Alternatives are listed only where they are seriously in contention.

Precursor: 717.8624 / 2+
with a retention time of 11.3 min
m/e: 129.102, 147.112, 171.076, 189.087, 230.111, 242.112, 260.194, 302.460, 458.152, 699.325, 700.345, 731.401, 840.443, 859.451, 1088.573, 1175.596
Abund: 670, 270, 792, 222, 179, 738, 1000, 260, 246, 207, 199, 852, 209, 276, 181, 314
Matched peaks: 147.112 -> y1, 260.194 -> y2, 731.401 -> y6, 859.451 -> y7, 1088.573 -> y9, 1175.596 -> y10, 189.087 -> b2, 129.102 -> y1-H2O, 171.076 -> b2-H2O, 242.112 -> b3-H2O, 230.111 -> internal TQ
Candidates, best first:
1. STASTQQSQQQIK (confidence 0.99)
Formula: C57H99N19O24
Calculated mass: 1433.7110 Da
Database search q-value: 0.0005
Neutral mass: 1433.710 Da
Order taken from the database: S1-T2, T5-Q6, S8-Q11

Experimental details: The specimen is from Nasonia vitripennis. Protein cleavage by trypsin. Analysis was carried out on Q Exactive HF.